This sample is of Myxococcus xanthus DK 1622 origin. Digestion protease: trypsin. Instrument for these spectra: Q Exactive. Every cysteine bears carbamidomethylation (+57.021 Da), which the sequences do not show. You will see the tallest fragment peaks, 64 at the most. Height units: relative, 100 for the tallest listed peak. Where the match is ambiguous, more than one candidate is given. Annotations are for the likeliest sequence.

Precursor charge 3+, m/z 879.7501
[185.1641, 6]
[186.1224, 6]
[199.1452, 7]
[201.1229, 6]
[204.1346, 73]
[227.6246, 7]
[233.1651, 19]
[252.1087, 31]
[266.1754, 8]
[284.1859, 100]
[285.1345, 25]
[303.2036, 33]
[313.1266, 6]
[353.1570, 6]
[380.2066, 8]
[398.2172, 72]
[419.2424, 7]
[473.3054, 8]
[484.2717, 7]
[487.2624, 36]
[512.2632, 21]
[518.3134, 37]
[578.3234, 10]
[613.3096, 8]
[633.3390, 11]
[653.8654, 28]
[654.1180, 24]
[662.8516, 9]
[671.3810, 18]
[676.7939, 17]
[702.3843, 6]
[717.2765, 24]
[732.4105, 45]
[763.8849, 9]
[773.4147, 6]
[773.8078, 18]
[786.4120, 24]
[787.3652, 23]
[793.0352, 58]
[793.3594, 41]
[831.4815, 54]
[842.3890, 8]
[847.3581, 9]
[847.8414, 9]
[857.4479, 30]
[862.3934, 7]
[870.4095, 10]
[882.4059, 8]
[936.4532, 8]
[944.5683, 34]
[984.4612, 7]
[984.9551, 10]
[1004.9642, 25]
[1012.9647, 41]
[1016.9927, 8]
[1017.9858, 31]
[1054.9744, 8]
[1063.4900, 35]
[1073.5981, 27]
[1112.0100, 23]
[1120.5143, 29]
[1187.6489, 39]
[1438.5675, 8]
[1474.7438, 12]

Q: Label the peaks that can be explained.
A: 199.1452 = int. VV | 233.1651 = a2+ | 252.1087 = int. HN | 285.1345 = int. FH | 353.1570 = int. HNT | 380.2066 = b3-H2O+ | 398.2172 = b3+ | 419.2424 = y3+ | 512.2632 = b4+ | 518.3134 = y4+ | 613.3096 = b5+ | 633.3390 = y5+ | 662.8516 = y11++ | 717.2765 = b13-NH3++ | 732.4105 = y6+ | 763.8849 = y13++ | 773.8078 = b14-H2O++ | 793.0352 = y21+++ | 831.4815 = y7+ | 847.3581 = b15++ | 882.4059 = b8+ | 944.5683 = y8+ | 984.4612 = y17++ | 984.9551 = y17++ isotope | 1012.9647 = y18++ | 1054.9744 = y19-NH3++ | 1063.4900 = y19++ | 1073.5981 = y9+ | 1112.0100 = y20-NH3++ | 1120.5143 = y20++ | 1187.6489 = y10+

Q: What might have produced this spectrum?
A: IFHNTGPDNDSDHNELVVDVLMR (high)